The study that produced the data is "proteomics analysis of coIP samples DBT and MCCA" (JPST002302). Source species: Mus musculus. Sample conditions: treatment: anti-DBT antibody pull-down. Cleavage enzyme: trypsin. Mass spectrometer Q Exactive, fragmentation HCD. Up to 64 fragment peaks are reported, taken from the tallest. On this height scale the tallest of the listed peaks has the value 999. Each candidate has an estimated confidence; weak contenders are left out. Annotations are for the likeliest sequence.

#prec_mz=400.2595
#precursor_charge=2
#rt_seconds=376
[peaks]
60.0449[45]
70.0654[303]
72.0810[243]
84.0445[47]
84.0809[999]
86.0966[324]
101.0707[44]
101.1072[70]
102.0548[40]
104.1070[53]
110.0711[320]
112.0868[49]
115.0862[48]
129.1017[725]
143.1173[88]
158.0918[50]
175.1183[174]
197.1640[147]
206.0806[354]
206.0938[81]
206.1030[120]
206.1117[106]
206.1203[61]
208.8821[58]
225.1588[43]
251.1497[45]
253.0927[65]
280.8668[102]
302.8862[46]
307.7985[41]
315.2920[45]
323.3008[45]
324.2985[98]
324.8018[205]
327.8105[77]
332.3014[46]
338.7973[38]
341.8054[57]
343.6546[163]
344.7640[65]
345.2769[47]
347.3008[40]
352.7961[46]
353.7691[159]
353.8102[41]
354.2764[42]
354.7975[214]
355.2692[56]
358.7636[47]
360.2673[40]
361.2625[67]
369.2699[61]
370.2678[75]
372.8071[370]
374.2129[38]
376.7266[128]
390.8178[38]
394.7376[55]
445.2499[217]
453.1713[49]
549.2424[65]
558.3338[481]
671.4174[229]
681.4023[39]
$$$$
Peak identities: 175.1183 -> y1 +R, 374.2129 -> y3 +QA, 445.2499 -> y4 +A, 558.3338 -> y5 +I, 671.4174 -> y6 +L, 355.2692 -> b3 +KLI, 158.0918 -> y1-NH3, 225.1588 -> b2-NH3, 101.1072 -> a1, 84.0445 -> Imm-Q-NH3, 84.0809 -> Imm-K-NH3, 86.0966 -> Imm-L/I, 101.0707 -> Imm-Q, 112.0868 -> Imm-R-NH3
Peptide matches:
1. KLIAQAR	0.98
Matched intensity: 34%
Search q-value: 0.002